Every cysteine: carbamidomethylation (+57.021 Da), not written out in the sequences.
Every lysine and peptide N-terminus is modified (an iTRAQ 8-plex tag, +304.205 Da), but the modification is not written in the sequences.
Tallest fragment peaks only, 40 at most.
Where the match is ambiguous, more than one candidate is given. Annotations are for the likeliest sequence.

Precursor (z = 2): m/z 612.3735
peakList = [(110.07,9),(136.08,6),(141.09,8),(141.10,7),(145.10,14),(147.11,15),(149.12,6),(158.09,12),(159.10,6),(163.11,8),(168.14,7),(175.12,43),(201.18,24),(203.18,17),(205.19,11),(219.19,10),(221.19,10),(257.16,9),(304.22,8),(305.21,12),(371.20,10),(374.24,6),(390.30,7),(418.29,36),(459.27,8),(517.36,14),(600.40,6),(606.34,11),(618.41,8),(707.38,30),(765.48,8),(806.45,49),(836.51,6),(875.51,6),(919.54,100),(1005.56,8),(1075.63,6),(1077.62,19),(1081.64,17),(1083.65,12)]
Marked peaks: 158.09 (y1-NH3), 175.12 (y1), 257.16 (y2-NH3), 305.21 (cleaved tag), 371.20 (y3-NH3), 390.30 (a1), 418.29 (b1), 459.27 (y4), 517.36 (b2), 600.40 (b3-H2O), 606.34 (y5), 618.41 (b3), 707.38 (y6), 765.48 (b4), 806.45 (y7), 836.51 (b5)
Leading candidate: LVTFANVR
ID confidence: 99%
Monoisotopic mass: 1222.7341 Da; Error: -1.3 ppm; Explained intensity: 44%; Bonds covered: 6 of 7; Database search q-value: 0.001; Precursor neutral mass: 1222.732 Da

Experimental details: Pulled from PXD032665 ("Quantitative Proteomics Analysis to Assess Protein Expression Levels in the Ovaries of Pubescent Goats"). Sample: Capra hircus. Sample details: strain: Anhui white goat; material: ovary; itraq mix: prepubertal and pubertal ovaries. The protein sample was treated with trypsin for digestion. Data acquired on Q Exactive HF.